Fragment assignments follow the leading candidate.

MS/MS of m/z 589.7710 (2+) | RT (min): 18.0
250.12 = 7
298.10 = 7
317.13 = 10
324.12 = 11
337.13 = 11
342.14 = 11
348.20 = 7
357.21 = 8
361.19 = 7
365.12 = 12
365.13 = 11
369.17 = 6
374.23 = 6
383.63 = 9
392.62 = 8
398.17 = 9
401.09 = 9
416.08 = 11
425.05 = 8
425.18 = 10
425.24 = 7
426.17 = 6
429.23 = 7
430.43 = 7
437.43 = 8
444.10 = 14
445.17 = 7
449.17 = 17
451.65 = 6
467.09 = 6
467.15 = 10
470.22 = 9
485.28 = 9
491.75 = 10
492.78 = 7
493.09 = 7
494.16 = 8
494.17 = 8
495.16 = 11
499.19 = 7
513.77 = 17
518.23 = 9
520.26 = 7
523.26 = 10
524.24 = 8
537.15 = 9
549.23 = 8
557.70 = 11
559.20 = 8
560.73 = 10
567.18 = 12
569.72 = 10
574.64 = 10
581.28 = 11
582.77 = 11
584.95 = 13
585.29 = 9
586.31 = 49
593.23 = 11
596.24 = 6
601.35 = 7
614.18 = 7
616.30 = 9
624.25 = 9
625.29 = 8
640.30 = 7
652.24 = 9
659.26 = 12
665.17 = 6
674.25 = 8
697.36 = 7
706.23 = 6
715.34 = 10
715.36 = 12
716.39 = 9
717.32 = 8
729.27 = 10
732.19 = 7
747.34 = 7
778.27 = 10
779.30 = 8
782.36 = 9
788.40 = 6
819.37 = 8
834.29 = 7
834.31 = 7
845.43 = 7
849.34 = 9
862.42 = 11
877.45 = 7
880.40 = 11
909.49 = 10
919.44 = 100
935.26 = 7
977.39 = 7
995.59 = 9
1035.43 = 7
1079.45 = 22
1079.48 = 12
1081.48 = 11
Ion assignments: 374.23: y3, 586.31: y5, 715.36: y6, 862.42: y7, 919.44: y8, 1079.48: y9, 317.13: b3, 593.23: b5, 357.21: y3-NH3, 697.36: y6-H2O, 494.16: internal-C[Carbamidomethyl]GFE
Proposed peptide: VC[Carbamidomethyl]GFEPDQVK (prob. 0.99)
Elemental formula: C51H79N13O17S
Precursor mass error: -13.8 ppm
Bonds covered: 6 of 9
Precursor neutral mass: 1177.527 Da
Specificity: one end was not made by the enzyme
Order taken from the database: P6-D7, Q8-K10

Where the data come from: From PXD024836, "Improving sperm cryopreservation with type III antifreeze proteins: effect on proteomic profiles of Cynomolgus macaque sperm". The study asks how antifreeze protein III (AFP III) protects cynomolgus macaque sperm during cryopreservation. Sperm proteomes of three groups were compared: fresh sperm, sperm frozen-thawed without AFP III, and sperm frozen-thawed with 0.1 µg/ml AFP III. Sample details: organism: Macaca fascicularis; material: sperm. The digesting enzyme was trypsin. Acquisition was done on timsTOF Pro.